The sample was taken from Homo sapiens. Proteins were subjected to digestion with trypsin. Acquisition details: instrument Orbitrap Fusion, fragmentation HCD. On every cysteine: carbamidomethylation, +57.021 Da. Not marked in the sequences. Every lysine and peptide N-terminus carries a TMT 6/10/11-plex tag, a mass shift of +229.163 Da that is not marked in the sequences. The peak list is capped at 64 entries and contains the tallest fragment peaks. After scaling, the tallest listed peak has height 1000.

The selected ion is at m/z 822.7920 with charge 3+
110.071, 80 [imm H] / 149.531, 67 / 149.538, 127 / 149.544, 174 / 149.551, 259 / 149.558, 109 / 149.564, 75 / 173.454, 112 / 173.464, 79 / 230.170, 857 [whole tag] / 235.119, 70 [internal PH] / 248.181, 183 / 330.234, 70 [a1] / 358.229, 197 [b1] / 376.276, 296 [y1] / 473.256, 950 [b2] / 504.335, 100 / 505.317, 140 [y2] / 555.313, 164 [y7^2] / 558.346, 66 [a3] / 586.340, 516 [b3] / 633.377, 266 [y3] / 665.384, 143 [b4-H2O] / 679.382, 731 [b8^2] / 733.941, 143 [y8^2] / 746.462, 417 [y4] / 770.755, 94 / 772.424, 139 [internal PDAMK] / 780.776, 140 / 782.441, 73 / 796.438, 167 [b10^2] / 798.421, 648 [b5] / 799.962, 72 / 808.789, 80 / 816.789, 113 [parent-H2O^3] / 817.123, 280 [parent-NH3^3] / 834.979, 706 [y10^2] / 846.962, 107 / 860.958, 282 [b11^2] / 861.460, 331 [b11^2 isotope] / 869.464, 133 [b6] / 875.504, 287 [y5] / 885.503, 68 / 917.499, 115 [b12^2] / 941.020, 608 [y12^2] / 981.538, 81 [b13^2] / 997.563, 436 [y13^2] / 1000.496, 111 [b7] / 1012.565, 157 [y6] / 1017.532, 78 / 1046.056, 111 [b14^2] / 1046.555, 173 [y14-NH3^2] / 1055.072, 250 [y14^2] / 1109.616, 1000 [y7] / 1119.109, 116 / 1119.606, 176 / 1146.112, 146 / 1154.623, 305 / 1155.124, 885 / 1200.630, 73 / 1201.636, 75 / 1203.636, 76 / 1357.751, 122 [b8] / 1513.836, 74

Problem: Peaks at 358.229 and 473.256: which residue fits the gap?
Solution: It works out to 115.027, which fits aspartate (D) (residue mass 115.027).

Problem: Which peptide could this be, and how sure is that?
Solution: QDLPDAMKPHEIQEK
Est. probability: 99%
Could also be: none close

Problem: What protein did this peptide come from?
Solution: ADP-ribosylation factor 6 (ARF6, P62330), residues 124 to 138.

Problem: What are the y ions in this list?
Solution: y1, y2, y3, y4, y5, y6, y7, y8, y10, y12, y13 and y14.

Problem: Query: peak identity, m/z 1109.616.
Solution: m/z 1109.616 is labelled y7, which refers to the last 7 residues (PHEIQEK), charge 1+.